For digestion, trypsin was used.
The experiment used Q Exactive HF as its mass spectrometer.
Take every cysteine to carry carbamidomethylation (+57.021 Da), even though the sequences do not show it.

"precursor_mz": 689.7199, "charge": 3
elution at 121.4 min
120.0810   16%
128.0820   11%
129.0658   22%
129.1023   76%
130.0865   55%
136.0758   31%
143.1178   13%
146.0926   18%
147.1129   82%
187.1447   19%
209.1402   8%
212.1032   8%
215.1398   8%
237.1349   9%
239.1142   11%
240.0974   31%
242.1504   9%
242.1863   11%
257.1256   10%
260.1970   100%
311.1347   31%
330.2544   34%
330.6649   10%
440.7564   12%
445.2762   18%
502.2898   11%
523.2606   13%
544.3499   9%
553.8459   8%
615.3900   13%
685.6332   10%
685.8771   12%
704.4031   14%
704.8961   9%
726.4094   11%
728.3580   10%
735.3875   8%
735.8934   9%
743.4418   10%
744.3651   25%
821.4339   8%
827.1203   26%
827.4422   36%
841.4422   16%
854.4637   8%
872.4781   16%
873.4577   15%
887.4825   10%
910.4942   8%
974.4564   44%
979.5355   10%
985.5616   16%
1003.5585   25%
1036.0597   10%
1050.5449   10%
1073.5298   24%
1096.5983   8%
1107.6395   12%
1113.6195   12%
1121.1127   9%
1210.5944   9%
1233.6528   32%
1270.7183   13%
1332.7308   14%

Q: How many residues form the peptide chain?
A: It contains 20 residues.

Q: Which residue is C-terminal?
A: Lysine, i.e. K.

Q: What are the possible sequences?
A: TLDNGLNIIQLEQAVGAAVK
Assignment confidence: very strong
Runners-up: none

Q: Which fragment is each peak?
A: 129.1023 y(1)-H2O+; 130.0865 y(1)-NH3+; 147.1129 y(1)+; 187.1447 a(2)+; 215.1398 b(2)+; 242.1504 internal AAV; 445.2762 y(5)+; 544.3499 y(6)+; 615.3900 y(7)+; 726.4094 y(8)-NH3+; 728.3580 b(7)+; 743.4418 y(8)+; 841.4422 b(8)+; 854.4637 y(9)-H2O+; 872.4781 y(9)+; 985.5616 y(10)+; 1096.5983 y(11)-NH3+; 1113.6195 y(11)+

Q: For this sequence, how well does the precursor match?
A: theoretical_mz=689.7197; error=+0.3 ppm.

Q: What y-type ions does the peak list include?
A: y1, y5, y6, y7, y8, y9, y10 and y11.

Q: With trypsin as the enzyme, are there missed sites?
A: There are none.

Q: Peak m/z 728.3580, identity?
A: The signal at m/z 728.3580 corresponds to b(7)+, namely the first 7 residues (TLDNGLN), charge 1+.